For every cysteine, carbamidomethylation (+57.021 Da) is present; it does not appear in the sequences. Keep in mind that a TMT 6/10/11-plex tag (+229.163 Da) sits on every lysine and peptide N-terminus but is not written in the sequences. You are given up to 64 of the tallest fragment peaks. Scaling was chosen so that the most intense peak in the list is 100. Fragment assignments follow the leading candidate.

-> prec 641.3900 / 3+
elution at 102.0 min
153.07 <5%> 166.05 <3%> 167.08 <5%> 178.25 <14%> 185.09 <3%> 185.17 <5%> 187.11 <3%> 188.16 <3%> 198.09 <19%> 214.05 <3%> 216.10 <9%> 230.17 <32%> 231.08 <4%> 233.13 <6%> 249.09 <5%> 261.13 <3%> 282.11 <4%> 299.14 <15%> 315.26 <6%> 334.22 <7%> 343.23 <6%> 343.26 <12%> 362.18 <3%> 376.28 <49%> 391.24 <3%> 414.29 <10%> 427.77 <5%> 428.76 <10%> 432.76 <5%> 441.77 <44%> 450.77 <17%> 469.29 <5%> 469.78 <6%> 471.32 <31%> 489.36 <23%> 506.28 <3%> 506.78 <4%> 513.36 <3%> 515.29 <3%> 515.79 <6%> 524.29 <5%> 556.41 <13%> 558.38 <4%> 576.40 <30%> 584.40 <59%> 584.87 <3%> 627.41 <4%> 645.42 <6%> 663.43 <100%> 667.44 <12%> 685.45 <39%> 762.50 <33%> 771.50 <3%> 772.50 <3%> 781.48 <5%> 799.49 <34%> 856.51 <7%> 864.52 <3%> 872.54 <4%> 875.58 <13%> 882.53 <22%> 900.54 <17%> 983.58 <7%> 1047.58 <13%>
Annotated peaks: y1 (376.28); y2 (489.36); y3 (576.40); y4 (663.43); y5 (762.50); y6 (875.58); b1 (343.26); b2 (414.29); b3 (471.32); b4 (584.40); b5 (685.45); b6 (799.49); b7 (900.54); b8 (1047.58); y3-H2O (558.38); y4-H2O (645.42); b5-H2O (667.44); b6-H2O (781.48); b7-H2O (882.53); b8-CH4SO (983.58); a1 (315.26); a4 (556.41); a6 (771.50); a7 (872.54); int. VS (187.11); int. TN-H2O (198.09); int. TN (216.10); int. TM(+15.99)-H2O (231.08); int. M(+15.99)L-CO (233.13); int. TM(+15.99) (249.09); int. M(+15.99)L (261.13); int. TM(+15.99)L (362.18); tag ion (230.17)
Top candidate: IAGITNTM(+15.99)LVSSLK - very high, 99%
Modifications: oxidation on M8; Theoretical neutral mass: 1921.1324 Da; Backbone bonds with an ion: 13 of 13; Species: Desulfitobacterium hafniense; Observed mass: 1921.148 Da; Residues the ladder does not order: none

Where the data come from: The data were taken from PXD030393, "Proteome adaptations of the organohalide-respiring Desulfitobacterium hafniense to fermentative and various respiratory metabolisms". Source organism: Desulfitobacterium hafniense DCB-2. The peptides come from proteins digested with trypsin. Mass spectrometer Orbitrap Fusion Lumos, fragmentation HCD.